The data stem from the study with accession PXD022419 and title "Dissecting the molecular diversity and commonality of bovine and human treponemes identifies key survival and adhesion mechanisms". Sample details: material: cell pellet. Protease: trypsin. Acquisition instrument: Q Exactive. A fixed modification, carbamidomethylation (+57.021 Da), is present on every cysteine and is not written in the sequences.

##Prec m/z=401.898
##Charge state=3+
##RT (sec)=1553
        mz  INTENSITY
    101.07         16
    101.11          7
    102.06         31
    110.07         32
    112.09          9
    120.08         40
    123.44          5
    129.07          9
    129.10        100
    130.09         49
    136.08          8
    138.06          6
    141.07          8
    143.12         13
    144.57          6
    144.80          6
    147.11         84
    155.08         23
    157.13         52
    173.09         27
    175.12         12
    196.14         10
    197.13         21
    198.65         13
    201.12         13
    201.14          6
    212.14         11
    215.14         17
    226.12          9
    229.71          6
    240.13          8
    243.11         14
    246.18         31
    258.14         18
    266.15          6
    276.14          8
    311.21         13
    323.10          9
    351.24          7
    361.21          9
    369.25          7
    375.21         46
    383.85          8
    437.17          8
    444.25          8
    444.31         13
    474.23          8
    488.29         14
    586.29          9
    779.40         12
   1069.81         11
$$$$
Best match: M(ox)KVILNQDVK
ID confidence: 99%
Alternative assignments: n/a
PTMs: oxidation on M1
Formula: C52H94N14O16S
Intensity explained: 43%
Cleavages seen: 6 of 9
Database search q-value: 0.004
Neutral mass: 1202.672 Da
Order taken from the database: M1-K2, L5-Q7
Explained peaks:
| m/z | ion |
|---|---|
| 147.11 | y1 |
| 246.18 | y2 |
| 361.21 | y3 |
| 276.14 | b2 |
| 375.21 | b3 |
| 488.29 | b4 |
| 129.10 | y1-H2O |
| 130.09 | y1-NH3 |
| 586.29 | y5-NH3 |
| 212.14 | b2-CH4SO |
| 311.21 | b3-CH4SO |
| 101.07 | immonium Q |
| 101.11 | immonium K |